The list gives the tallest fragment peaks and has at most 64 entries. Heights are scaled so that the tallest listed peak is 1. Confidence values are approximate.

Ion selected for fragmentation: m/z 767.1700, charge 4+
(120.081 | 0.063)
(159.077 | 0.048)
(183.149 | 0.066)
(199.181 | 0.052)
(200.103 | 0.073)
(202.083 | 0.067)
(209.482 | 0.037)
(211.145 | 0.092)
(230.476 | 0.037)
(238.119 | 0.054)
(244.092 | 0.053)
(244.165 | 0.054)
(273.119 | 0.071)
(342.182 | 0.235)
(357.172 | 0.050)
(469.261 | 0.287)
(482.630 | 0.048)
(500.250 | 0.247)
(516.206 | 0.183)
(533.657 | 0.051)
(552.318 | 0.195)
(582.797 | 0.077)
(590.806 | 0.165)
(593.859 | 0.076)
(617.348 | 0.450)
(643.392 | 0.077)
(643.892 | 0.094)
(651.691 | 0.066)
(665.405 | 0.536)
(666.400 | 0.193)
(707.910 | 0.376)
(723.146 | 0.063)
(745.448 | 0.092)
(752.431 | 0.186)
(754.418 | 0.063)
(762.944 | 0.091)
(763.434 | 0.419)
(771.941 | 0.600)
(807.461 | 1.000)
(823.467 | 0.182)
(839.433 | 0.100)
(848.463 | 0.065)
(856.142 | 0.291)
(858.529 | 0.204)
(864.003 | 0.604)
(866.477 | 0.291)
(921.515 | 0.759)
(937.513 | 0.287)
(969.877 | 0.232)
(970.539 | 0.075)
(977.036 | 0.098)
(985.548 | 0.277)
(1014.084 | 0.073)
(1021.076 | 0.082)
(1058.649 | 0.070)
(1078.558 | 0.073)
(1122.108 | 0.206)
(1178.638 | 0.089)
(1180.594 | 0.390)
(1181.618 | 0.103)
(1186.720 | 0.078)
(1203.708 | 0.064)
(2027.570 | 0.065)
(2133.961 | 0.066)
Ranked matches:
- ASPPFPLISNAQDLAQEVQTVLKPVHHK via the M+1 peak, probability 0.60
- ASPPFPLISN[Deamidated]AQDLAQEVQTVLKPVHHK, probability 0.25
The extra dalton could be deamidation or an isotope peak.
From protein: Protein PALS1 (PALS1, Q8N3R9); Position in protein: 176-203; Protein's organism: Homo sapiens; Precursor neutral mass: 3064.651 Da (M+1 peak)
Assignments, assuming the first: 120.081 = imm(F) | 159.077 = b2 | 183.149 = internal PL-CO | 200.103 = internal AQ | 202.083 = internal SN | 211.145 = internal PL | 238.119 = b3-H2O | 244.092 = internal QD | 273.119 = internal SNA | 342.182 = internal PPF | 500.250 = b5 | 552.318 = internal PPFPL | 593.859 = y10^2+ | 617.348 = y5 | 643.392 = y11^2+ | 643.892 = y11^2+ isotope | 665.405 = internal PPFPLI | 707.910 = y12^2+ | 745.448 = y6 | 762.944 = y13-H2O^2+ | 763.434 = y13-NH3^2+ | 771.941 = y13^2+ | 807.461 = y14^2+ | 823.467 = b8 | 858.529 = y7 | 864.003 = y15^2+ | 921.515 = y16^2+ | 977.036 = y17-NH3^2+ | 985.548 = y17^2+ | 1021.076 = y18^2+ | 1058.649 = y9 | 1078.558 = b11-NH3 | 1186.720 = y10

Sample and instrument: Derived from Homo sapiens. The sample: run type: fraction series; strain: HEK293; material: cells; dose: 250 µg peptide; fraction: 05. Digestion protease: trypsin. Fragmentation method: HCD.